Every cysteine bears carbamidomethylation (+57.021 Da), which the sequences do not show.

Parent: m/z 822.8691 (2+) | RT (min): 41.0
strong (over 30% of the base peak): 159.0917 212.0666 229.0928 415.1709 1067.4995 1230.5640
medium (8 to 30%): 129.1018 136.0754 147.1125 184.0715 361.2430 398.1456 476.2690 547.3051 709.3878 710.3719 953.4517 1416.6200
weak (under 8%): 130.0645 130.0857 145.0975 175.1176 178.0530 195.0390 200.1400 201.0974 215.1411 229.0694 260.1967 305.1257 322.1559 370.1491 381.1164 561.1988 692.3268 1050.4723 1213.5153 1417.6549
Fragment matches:
ion	m/z
y1-H2O	129.1018
y1-NH3	130.0857
imm. Y	136.0754
y1	147.1125
imm. W	159.0917
a2	201.0974
b2-NH3	212.0666
b2	229.0928
y2	260.1967
y3	361.2430
b3-NH3	398.1456
b3	415.1709
y4	476.2690
y5	547.3051
b4-NH3	561.1988
y6	710.3719
y8	953.4517
y9-NH3	1050.4723
y9	1067.4995
y10	1230.5640
y11	1416.6200
ID: NNWYNENYADTIK (very strong, 99%)
PTMs: none
Intensity explained: 84%
Bonds covered: 10 of 12
Species: Amycolatopsis mediterranei
Measured neutral mass: 1643.724 Da
Residues whose order the peaks leave open: E6-N7

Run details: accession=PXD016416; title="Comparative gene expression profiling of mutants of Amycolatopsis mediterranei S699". Sample origin: Amycolatopsis mediterranei S699. Recorded for this sample: material: cells. Enzyme: trypsin. Instrument | Q Exactive.